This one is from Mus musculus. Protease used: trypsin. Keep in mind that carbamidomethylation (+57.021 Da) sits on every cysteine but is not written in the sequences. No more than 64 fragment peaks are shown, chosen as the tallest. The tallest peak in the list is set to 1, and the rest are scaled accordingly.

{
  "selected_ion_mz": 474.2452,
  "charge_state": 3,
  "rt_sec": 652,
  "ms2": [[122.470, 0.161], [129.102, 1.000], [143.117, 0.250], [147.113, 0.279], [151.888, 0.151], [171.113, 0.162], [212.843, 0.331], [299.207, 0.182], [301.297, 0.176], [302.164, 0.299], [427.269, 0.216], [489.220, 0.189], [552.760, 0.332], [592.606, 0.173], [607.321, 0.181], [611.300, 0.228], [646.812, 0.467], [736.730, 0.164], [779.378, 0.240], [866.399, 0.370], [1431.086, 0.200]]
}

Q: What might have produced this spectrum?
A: KAVQQSGDKNMSK - confident

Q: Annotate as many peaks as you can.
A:
| m/z | ion |
|---|---|
| 129.10 | y1-H2O |
| 143.12 | internal-AV-CO |
| 147.11 | y1 |
| 171.11 | internal-AV |
| 299.21 | b3 |
| 427.27 | b4 |
| 489.22 | y9-NH3^2 |
| 552.76 | y10-H2O^2 |
| 607.32 | y5 |
| 611.30 | y11^2 |
| 646.81 | y12^2 |
| 779.38 | y7 |
| 866.40 | y8 |

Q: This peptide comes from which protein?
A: UPF0729 protein C18orf32 homolog (Q91WE4), residues 35 to 47.

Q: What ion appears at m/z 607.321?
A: What appears at m/z 607.321 is y5, namely the last 5 residues (KNMSK), charge 1+.

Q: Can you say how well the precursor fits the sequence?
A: theoretical_mz=474.2453; error=-0.2 ppm.